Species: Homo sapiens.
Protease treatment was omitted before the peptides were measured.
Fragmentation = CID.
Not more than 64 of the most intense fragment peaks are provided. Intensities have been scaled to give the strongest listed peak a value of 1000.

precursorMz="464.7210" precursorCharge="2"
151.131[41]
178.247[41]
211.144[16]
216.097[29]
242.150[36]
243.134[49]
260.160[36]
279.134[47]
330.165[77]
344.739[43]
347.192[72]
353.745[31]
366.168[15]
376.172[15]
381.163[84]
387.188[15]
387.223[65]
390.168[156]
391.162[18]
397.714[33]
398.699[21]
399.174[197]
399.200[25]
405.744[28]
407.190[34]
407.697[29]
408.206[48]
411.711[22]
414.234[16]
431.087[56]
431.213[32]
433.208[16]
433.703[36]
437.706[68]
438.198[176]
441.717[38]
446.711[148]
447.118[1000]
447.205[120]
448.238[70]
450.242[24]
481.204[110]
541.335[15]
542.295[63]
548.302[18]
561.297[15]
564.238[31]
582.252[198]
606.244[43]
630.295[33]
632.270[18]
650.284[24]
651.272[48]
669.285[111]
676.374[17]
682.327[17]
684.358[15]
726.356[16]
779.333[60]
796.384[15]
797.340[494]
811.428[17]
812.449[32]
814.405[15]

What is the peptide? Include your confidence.
1. DHDITSQL (99%)

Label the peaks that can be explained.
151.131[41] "unassigned"
178.247[41] "unassigned"
211.144[16] "unassigned"
216.097[29] "unassigned"
242.150[36] "y2-18"
243.134[49] "y2-17"
260.160[36] "y2"
279.134[47] "unassigned"
330.165[77] "y3-17"
344.739[43] "unassigned"
347.192[72] "y3"
353.745[31] "unassigned"
366.168[15] "unassigned"
376.172[15] "unassigned"
381.163[84] "unassigned"
387.188[15] "unassigned"
387.223[65] "unassigned"
390.168[156] "b7-18^2"
391.162[18] "unassigned"
397.714[33] "unassigned"
398.699[21] "y7-17^2"
399.174[197] "b7^2"
399.200[25] "unassigned"
405.744[28] "unassigned"
407.190[34] "unassigned"
407.697[29] "unassigned"
408.206[48] "unassigned"
411.711[22] "unassigned"
414.234[16] "unassigned"
431.087[56] "unassigned"
431.213[32] "y4-17"
433.208[16] "unassigned"
433.703[36] "unassigned"
437.706[68] "unassigned"
438.198[176] "unassigned"
441.717[38] "unassigned"
446.711[148] "unassigned"
447.118[1000] "unassigned"
447.205[120] "unassigned"
448.238[70] "y4"
450.242[24] "unassigned"
481.204[110] "b4"
541.335[15] "unassigned"
542.295[63] "unassigned"
548.302[18] "unassigned"
561.297[15] "unassigned"
564.238[31] "b5-18"
582.252[198] "b5"
606.244[43] "unassigned"
630.295[33] "unassigned"
632.270[18] "unassigned"
650.284[24] "unassigned"
651.272[48] "b6-18"
669.285[111] "b6"
676.374[17] "unassigned"
682.327[17] "unassigned"
684.358[15] "unassigned"
726.356[16] "unassigned"
779.333[60] "b7-18"
796.384[15] "y7-17"
797.340[494] "b7"
811.428[17] "unassigned"
812.449[32] "unassigned"
814.405[15] "unassigned"

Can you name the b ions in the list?
b4, b5, b6 and b7.

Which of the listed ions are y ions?
y2, y3 and y4.

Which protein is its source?
TBC1 domain family member 31 (TBC1D31, Q96DN5), residues 562 to 569.